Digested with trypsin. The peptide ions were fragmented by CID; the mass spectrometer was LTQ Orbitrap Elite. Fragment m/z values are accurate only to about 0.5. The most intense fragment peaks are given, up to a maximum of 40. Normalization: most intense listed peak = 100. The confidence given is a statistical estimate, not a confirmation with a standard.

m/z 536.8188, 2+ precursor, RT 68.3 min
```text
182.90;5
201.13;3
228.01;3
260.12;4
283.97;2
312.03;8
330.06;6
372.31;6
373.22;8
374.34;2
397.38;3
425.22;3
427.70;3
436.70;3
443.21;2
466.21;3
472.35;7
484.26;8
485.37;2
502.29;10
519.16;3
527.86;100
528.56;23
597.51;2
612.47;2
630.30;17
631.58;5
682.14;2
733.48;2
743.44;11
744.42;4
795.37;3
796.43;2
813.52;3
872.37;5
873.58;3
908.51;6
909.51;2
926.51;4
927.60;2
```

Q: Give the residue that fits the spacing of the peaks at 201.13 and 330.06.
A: Delta = 128.93; match: glutamate (E) (residue mass 129.04).

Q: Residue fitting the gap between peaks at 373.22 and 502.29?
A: The spacing comes out at 129.07. That corresponds to glutamate (E), residue mass 129.04.

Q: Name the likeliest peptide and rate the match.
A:
- EAEIKELLK, probability 0.99

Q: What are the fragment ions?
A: 201.13 [b2], 260.12 [y2], 312.03 [b3-H2O], 330.06 [b3], 372.31 [y6++], 373.22 [y3], 374.34 [y3 iso1], 425.22 [b4-H2O], 436.70 [y7++], 443.21 [b4], 472.35 [y8++], 484.26 [y4-H2O], 485.37 [y4-H2O iso1], 502.29 [y4], 527.86 [parent-H2O++], 528.56 [parent-NH3++], 630.30 [y5], 743.44 [y6], 744.42 [y6 iso1], 795.37 [b7-H2O], 813.52 [b7], 908.51 [b8-H2O]

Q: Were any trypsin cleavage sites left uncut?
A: Missed after K5; count 1.

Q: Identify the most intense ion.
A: m/z 527.86 corresponds to parent-H2O++, i.e. the whole peptide after loss of water.